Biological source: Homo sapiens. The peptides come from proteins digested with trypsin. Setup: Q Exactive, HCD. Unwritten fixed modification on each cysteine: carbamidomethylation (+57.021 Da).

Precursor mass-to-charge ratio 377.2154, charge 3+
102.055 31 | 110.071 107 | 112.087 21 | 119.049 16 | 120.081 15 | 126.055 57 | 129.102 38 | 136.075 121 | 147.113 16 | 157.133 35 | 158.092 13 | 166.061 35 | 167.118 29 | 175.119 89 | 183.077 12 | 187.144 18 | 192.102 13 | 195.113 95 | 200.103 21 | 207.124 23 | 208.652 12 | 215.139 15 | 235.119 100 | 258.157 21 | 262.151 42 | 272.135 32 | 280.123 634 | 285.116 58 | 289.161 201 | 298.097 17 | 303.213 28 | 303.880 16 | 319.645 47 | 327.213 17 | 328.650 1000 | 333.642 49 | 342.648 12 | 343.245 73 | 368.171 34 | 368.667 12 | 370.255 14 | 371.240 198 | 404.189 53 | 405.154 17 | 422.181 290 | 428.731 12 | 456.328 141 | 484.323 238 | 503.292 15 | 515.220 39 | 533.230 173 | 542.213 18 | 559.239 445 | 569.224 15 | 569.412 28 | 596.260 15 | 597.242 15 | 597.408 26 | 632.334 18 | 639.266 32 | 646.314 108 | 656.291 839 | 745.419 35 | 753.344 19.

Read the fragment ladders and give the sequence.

Given a precursor m/z of 377.2154 and a charge of 3+, the neutral mass equals 1128.624 Da.

The y ions, taken from the C-terminus, build up from water plus a proton (19.018):
y1 175.119: +156.101 = R
y2 289.161: +114.042 = N
y3 404.189: +115.028 = D
y4 533.230: +129.041 = E
y5 646.314: +113.084 = L/I
Whole peptide (MH+) minus the last y ion: 483.32 = an open gap

b ladder, read from the N-terminal end, beginning with a proton (1.007):
b2 258.157: +257.150 = a gap that may be E + K, or R + T (this step gives no order)
b3 371.240: +113.083 = L/I
b4 484.323: +113.083 = L/I
b5 597.408: +113.085 = L/I

These singly charged ions give only part of the sequence: <gap 257.150>LLLEDNR. L stands for leucine or isoleucine, which have the same mass.

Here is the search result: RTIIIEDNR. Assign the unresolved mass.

The gap of 257.150 is RT, calculated 257.149.
Peptide mass: 1128.625 Da (calculated).

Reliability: 99%
Fragment assignments:
ion	m/z
Imm-E	102.055
Imm-R-NH3	112.087
y1-NH3	158.092
y1	175.119
b2	258.157
y2-NH3	272.135
y2	289.161
a3	343.245
b3	371.240
y3	404.189
a4	456.328
b4	484.323
y4-H2O	515.220
y4	533.230
a5	569.412
b5	597.408
y5	646.314